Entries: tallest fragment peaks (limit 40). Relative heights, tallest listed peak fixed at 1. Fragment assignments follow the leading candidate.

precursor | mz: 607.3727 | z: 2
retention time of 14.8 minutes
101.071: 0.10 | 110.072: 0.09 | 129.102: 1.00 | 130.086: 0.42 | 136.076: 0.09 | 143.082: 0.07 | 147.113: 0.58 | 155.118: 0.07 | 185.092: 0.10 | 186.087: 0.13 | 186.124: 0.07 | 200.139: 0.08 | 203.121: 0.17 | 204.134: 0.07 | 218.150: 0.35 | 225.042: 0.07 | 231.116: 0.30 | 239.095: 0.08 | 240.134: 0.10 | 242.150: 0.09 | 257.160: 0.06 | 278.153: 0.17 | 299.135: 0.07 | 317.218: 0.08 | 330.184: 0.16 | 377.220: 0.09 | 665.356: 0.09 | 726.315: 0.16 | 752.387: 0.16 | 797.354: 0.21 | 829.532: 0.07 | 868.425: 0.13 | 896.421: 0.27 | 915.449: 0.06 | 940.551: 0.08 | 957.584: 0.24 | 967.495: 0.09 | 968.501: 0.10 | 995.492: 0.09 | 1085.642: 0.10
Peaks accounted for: 147.113 = y1 +K, 204.134 = y2 +G, 829.532 = y8, 957.584 = y9 +Q, 1085.642 = y10 +Q, 257.160 = b2 +KQ, 129.102 = y1-H2O, 130.086 = y1-NH3, 186.124 = y2-H2O, 940.551 = y9-NH3, 240.134 = b2-NH3, 101.071 = Imm-Q
Putative peptide: KQQLLRAATGK
Confidence: 99%
PTMs: none | Elemental formula: C52H96N18O15 | Error: +0.5 ppm | Bond coverage: 5 of 10 | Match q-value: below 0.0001 | Source protein: Structural maintenance of chromosomes protein 3 (Smc3, Q9CW03) | Residues: 493-503 | Taxon: Mus musculus | Measured neutral mass: 1212.731 Da | Residues the ladder does not order: L4-T9

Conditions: Organism: Mus musculus. The study measures protein turnover and expression of intestinal epithelial cell proteins in mice by in vivo stable isotope labelling over time. Five intestinal segments are compared, and germ-free mice are compared with conventionally raised mice. Sample conditions: fraction: SAX fraction pH 11. Protease for the digest: trypsin. Fragmentation: HCD.